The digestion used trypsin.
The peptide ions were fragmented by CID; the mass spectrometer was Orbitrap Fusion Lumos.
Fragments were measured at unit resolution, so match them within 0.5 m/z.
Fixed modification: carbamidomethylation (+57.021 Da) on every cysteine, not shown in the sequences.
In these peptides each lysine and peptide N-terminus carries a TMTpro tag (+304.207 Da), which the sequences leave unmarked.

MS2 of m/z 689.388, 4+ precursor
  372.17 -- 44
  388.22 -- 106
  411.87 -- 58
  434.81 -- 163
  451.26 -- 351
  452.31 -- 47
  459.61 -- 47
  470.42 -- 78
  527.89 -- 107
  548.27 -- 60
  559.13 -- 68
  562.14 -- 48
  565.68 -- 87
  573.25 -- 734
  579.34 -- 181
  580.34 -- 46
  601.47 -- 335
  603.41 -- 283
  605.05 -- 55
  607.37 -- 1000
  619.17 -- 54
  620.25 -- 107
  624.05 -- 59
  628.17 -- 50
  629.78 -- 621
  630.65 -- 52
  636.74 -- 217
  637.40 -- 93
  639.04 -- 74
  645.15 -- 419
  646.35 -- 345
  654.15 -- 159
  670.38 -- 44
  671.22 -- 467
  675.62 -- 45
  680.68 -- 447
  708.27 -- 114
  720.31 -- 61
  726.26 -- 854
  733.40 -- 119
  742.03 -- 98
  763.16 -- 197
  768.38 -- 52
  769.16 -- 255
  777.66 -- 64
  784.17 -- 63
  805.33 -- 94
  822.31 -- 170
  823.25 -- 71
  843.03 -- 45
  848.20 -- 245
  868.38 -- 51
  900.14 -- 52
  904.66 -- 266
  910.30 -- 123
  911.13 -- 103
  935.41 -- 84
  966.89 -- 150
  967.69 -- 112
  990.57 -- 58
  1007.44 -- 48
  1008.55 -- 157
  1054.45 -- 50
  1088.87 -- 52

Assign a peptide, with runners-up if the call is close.
- YGPFVADFADKLNEQK (0.99)

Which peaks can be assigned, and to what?
b5^2+ = 434.81, y1 = 451.26, y1 13C = 452.31, b7^2+ = 527.89, y2 = 579.34, y2 13C = 580.34, b8^2+ = 601.47, y11^3+ = 629.78, b9^2+ = 636.74, y3 = 708.27, y7^2+ = 742.03, y15^3+ = 763.16, b4 = 769.16, y4-NH3 = 805.33, y4 = 822.31, y4 13C = 823.25, b5 = 868.38, b11^2+ = 910.30, y5 = 935.41, b12^2+ = 966.89, b7 = 1054.45

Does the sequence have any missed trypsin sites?
1, after K11.

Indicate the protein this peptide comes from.
ATP synthase peripheral stalk subunit b, mitochondrial (ATP5PB, P24539), residues 116 to 131.

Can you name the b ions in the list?
b4, b5, b7, b8, b9, b11 and b12.

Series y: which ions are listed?
y1, y2, y3, y4, y5, y7, y11 and y15.